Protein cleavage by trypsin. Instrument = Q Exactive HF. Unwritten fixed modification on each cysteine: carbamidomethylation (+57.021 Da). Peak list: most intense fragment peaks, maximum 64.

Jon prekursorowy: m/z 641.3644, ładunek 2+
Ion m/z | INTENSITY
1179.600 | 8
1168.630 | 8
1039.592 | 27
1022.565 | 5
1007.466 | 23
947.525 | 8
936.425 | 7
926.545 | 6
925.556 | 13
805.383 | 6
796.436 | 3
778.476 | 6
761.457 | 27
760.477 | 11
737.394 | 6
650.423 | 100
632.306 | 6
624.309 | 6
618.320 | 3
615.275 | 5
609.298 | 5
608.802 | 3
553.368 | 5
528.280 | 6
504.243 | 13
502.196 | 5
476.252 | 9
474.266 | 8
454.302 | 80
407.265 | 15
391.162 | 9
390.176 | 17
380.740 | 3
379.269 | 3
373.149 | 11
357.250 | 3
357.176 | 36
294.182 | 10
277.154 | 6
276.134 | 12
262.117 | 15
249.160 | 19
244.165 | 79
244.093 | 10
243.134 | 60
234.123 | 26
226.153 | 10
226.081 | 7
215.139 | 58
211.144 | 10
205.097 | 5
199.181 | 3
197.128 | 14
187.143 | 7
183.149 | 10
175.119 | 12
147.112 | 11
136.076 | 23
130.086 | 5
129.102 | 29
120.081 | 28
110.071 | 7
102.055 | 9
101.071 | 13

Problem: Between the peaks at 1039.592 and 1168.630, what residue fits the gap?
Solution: Subtraction gives 129.038, which matches the residue mass of glutamate (E) (129.043).

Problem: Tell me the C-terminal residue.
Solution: Lysine [K].

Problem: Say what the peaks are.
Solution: 147.112: y1 +K, 244.165: y2 +P, 357.250: y3 +L, 454.302: y4 +P, 553.368: y5 +V, 650.423: y6 +P, 778.476: y7 +Q, 925.556: y8 +F, 1039.592: y9 +N, 1168.630: y10 +E, 243.134: b2 +IE, 357.176: b3 +N, 504.243: b4 +F, 632.306: b5 +Q, 129.102: y1-H2O, 130.086: y1-NH3, 226.153: y2-H2O, 761.457: y7-NH3, 1022.565: y9-NH3, 615.275: b5-NH3, 215.139: a2, 476.252: a4, 183.149: PL-CO internal, 197.128: PV internal, 211.144: PL internal, 226.081: EN-H2O internal, 234.123: NF-CO internal, 244.093: EN internal, 262.117: NF internal, 276.134: FQ internal, 294.182: PVP internal, 373.149: ENF-H2O internal, 390.176: NFQ internal, 391.162: ENF internal, 407.265: PVPL internal, 101.071: Q immonium, 102.055: E immonium, 120.081: F immonium

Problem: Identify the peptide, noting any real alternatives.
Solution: IENFQPVPLPK (99%)